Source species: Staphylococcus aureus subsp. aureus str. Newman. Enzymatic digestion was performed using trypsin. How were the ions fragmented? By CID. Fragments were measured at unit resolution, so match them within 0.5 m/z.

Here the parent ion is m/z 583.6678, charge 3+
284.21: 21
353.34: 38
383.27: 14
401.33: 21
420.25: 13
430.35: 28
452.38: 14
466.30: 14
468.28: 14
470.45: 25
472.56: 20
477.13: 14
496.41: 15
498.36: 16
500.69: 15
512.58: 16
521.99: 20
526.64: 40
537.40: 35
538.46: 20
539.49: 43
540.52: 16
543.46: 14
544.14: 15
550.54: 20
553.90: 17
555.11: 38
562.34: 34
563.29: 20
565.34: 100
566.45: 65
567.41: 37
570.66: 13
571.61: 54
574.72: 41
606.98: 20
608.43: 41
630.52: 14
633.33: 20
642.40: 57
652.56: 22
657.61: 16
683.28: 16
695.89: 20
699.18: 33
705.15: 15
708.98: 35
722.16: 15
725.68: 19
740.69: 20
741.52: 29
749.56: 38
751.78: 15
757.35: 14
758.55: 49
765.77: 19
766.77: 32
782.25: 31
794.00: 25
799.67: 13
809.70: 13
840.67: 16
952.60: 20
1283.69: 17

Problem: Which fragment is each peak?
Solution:
y3	353.34
y4	466.30
y5	537.40
y6	608.43
b5	430.35
b6	543.46
b8	741.52
b9	840.67
b11++	521.99
b12++	571.61
b13++	606.98
b14	1283.69
b15++	699.18
b16++	749.56
b12-H2O++	562.34
b16-H2O++	740.69
b7 or b14++	642.40

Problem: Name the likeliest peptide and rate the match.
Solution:
* SGAVDIVVVDSVAALTPK[Label:13C(6)15N(2)]: 0.99

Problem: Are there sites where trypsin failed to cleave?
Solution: No.

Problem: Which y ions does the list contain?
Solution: y3, y4, y5 and y6.

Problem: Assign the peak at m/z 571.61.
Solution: m/z 571.61 = b12++; the first 12 residues (SGAVDIVVVDSV), charge 2+.

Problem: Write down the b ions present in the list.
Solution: b5, b6, b8, b9, b11, b12, b13, b14, b15 and b16.